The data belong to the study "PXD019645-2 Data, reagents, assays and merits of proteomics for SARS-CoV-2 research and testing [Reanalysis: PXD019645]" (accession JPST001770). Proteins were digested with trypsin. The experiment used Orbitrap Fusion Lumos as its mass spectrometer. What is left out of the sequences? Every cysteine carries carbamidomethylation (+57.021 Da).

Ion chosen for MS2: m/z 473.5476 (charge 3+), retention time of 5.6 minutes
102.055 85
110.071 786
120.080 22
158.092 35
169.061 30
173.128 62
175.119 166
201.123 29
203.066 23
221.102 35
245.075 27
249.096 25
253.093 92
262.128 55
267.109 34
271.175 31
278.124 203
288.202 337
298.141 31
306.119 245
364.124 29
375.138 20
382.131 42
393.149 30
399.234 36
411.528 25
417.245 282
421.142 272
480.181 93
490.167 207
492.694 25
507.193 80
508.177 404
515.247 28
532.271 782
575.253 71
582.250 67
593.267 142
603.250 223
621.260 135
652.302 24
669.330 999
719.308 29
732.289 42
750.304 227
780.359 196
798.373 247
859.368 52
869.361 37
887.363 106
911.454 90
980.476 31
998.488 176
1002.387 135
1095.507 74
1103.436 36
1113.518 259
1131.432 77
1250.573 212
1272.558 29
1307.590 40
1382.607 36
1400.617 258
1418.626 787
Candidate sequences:
  [Gln->pyro-Glu]-QGHDSLEHDELR: confident, 99%
PTMs: cyclisation to pyroglutamate on the N-terminus
Formula: C58H87N19O23
Calculated monoisotopic mass: 1417.6222 Da
Precursor mass error: -0.9 ppm
Share of listed intensity explained: 91%
Backbone bonds with an ion: 11 of 11
Stretches of unproven order: none
Annotation:
102.055 85 imm(E)
110.071 786 imm(H)
120.080 22 unknown
158.092 35 y1-NH3
169.061 30 b2
173.128 62 internal-SL-CO
175.119 166 y1
201.123 29 internal-SL
203.066 23 internal-DS
221.102 35 unknown
245.075 27 internal-DE
249.096 25 internal-EH-H2O
253.093 92 internal-HD
262.128 55 unknown
267.109 34 internal-EH
271.175 31 y2-NH3
278.124 203 a3
288.202 337 y2
298.141 31 unknown
306.119 245 b3
364.124 29 unknown
375.138 20 unknown
382.131 42 unknown
393.149 30 a4
399.234 36 y3-H2O
411.528 25 unknown
417.245 282 y3
421.142 272 b4
480.181 93 a5
490.167 207 b5-H2O
492.694 25 b9-H2O++
507.193 80 unknown
508.177 404 b5
515.247 28 y4-NH3
532.271 782 y4
575.253 71 unknown
582.250 67 unknown
593.267 142 a6
603.250 223 b6-H2O
621.260 135 b6
652.302 24 y5-NH3
669.330 999 y5
719.308 29 unknown
732.289 42 b7-H2O
750.304 227 b7
780.359 196 y6-H2O
798.373 247 y6
859.368 52 a8
869.361 37 unknown
887.363 106 b8
911.454 90 y7
980.476 31 y8-H2O
998.488 176 y8
1002.387 135 b9
1095.507 74 y9-H2O
1103.436 36 a10
1113.518 259 y9
1131.432 77 b10
1250.573 212 y10
1272.558 29 unknown
1307.590 40 y11
1382.607 36 unknown
1400.617 258 unknown
1418.626 787 precursor